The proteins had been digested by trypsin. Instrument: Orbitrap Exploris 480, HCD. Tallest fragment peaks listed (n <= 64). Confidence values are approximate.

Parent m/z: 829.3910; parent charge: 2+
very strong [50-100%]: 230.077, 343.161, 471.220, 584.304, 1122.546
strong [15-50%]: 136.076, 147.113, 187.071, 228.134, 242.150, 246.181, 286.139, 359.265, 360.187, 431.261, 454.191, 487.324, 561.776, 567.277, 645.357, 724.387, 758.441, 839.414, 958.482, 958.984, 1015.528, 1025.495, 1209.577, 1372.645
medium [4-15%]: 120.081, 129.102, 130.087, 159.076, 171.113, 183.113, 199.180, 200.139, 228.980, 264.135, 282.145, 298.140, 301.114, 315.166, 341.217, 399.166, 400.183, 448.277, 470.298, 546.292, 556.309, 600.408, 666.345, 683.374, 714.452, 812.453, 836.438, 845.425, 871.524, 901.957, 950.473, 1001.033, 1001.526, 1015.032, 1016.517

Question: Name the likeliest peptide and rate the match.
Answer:
* DAVYSPWEYESALK | secure

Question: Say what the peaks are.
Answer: 129.102 is y1-H2O; 130.087 is y1-NH3; 136.076 is Imm-Y; 147.113 is y1; 159.076 is a2; 187.071 is b2; 286.139 is b3; 561.776 is y9 2+; 839.414 is y7; 1025.495 is y8; 1122.546 is y9; 1209.577 is y10; 1372.645 is y11

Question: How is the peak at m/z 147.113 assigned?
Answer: m/z 147.113 represents y1, namely the last residue (K), charge 1+.

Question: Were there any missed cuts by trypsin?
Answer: No.

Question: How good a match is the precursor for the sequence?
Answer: The deviation from the calculated m/z of 829.3909 is +0.2 ppm.